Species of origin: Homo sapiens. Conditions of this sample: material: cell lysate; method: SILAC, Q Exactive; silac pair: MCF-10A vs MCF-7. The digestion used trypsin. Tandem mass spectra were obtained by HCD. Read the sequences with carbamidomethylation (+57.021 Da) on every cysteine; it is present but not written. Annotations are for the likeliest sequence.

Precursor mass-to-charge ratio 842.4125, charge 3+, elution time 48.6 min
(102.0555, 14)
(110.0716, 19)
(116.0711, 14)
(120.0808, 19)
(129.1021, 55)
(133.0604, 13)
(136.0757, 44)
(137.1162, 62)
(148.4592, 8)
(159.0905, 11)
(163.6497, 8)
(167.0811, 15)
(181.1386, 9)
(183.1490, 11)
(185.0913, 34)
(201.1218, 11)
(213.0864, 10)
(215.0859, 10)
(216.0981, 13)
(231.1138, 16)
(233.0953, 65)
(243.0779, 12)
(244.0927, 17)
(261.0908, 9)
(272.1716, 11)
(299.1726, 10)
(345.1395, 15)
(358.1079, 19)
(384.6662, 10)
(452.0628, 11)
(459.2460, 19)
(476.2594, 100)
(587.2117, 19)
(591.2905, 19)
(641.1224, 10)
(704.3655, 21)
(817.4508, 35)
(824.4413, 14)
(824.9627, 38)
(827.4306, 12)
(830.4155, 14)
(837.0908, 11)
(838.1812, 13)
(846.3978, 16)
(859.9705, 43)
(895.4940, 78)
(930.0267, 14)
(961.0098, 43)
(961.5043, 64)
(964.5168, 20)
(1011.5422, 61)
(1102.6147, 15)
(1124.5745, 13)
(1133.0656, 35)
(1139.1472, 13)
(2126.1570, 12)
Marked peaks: 272.1716 y2 +PR | 476.2594 y4 +GF | 591.2905 y5 +D | 704.3655 y6 +I | 817.4508 y7 +L | 964.5168 y8 +F | 824.4413 y14++ | 859.9705 y15++ +A | 895.4940 y16++ +A | 961.0098 y17++ +M | 1011.5422 y18++ +T | 1133.0656 y20++ +DQ | 261.0908 b2 +EM | 1124.5745 y20-NH3++ | 243.0779 b2-H2O | 358.1079 b3-H2O | 587.2117 b5-H2O | 102.0555 a1 | 233.0953 a2 | 216.0981 internal-DQ-CO | 244.0927 internal-DQ | 345.1395 internal-DQT | 120.0808 immonium F | 961.5043 y17++ iso1
ID: EMDQTMAANAQKNKFLIDGFPR
Confidence in the match: confident, 99%
Modified residues: none | Molecular formula: C109H173N31O34S2 | Theoretical neutral mass: 2524.2203 Da | Intensity explained: 57% | Bonds covered: 12 of 21 | Species: Homo sapiens | Stretches of unproven order: E1-M2, D3-Q4, N9-K14, G19-F20, P21-R22